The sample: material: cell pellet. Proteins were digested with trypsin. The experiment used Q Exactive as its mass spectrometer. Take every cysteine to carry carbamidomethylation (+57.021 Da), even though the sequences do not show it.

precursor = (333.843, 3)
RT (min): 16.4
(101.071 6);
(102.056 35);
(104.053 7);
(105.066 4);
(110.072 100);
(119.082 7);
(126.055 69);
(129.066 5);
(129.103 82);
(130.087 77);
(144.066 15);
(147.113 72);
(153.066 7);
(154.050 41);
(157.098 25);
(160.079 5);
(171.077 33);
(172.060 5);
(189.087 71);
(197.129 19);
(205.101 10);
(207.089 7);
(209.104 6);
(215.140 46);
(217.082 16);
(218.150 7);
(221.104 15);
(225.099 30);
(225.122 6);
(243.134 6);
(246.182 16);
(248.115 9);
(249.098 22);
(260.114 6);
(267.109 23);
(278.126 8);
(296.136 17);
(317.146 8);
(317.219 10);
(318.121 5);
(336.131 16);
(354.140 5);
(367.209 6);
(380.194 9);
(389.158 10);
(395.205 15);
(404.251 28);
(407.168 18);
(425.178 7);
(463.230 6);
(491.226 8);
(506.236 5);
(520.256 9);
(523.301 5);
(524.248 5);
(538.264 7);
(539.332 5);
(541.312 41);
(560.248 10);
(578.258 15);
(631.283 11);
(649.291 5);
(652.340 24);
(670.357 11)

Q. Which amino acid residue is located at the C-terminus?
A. The residue is lysine (K).

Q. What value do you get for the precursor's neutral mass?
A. Result 998.507 Da; calc: (m/z − 1.00728) × 3.

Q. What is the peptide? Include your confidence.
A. SELEHSAVK [near certain]

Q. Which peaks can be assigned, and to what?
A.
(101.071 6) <?>;
(102.056 35) <imm. E>;
(104.053 7) <?>;
(105.066 4) <?>;
(110.072 100) <imm. H>;
(119.082 7) <?>;
(126.055 69) <?>;
(129.066 5) <?>;
(129.103 82) <y1-H2O>;
(130.087 77) <y1-NH3>;
(144.066 15) <?>;
(147.113 72) <y1>;
(153.066 7) <?>;
(154.050 41) <?>;
(157.098 25) <?>;
(160.079 5) <?>;
(171.077 33) <?>;
(172.060 5) <?>;
(189.087 71) <a2>;
(197.129 19) <?>;
(205.101 10) <?>;
(207.089 7) <?>;
(209.104 6) <?>;
(215.140 46) <?>;
(217.082 16) <b2>;
(218.150 7) <?>;
(221.104 15) <?>;
(225.099 30) <?>;
(225.122 6) <?>;
(243.134 6) <?>;
(246.182 16) <y2>;
(248.115 9) <?>;
(249.098 22) <?>;
(260.114 6) <?>;
(267.109 23) <?>;
(278.126 8) <internal HSA-H2O>;
(296.136 17) <internal HSA>;
(317.146 8) <?>;
(317.219 10) <y3>;
(318.121 5) <?>;
(336.131 16) <internal EHS-H2O>;
(354.140 5) <internal EHS>;
(367.209 6) <?>;
(380.194 9) <internal LEH>;
(389.158 10) <?>;
(395.205 15) <internal HSAV>;
(404.251 28) <y4>;
(407.168 18) <?>;
(425.178 7) <internal EHSA>;
(463.230 6) <?>;
(491.226 8) <?>;
(506.236 5) <?>;
(520.256 9) <?>;
(523.301 5) <y5-H2O>;
(524.248 5) <?>;
(538.264 7) <?>;
(539.332 5) <?>;
(541.312 41) <y5>;
(560.248 10) <?>;
(578.258 15) <b5-H2O>;
(631.283 11) <?>;
(649.291 5) <?>;
(652.340 24) <y6-H2O>;
(670.357 11) <y6>

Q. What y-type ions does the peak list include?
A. y1, y2, y3, y4, y5 and y6.